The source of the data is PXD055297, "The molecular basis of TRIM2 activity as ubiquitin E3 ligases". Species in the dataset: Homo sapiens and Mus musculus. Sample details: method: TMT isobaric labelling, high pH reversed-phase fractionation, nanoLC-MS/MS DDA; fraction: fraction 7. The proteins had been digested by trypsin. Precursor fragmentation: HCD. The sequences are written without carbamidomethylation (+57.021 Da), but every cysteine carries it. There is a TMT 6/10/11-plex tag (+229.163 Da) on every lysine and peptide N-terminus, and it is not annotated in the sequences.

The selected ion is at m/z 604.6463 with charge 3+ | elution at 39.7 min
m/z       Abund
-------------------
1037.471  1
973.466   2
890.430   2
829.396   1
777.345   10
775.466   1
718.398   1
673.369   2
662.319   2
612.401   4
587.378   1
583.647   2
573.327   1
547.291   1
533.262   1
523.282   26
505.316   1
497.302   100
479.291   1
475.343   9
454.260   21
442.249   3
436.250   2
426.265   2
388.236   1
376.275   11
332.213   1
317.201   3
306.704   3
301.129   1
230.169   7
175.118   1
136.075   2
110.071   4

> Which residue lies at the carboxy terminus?
Lysine, K.

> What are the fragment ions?
- y1, 376.28
- y2, 475.34
- y3, 612.40
- y3²⁺, 306.70
- y4, 775.47
- y4²⁺, 388.24
- b3, 547.29
- b4, 662.32
- b5, 777.35
- b6, 890.43
- b7, 1037.47
- b7-CH4SO, 973.47
- imm(H), 110.07
- imm(Y), 136.08
- tag ion, 230.17

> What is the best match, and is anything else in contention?
TSEDDIM[Oxidation]YHVK (prob. 98%)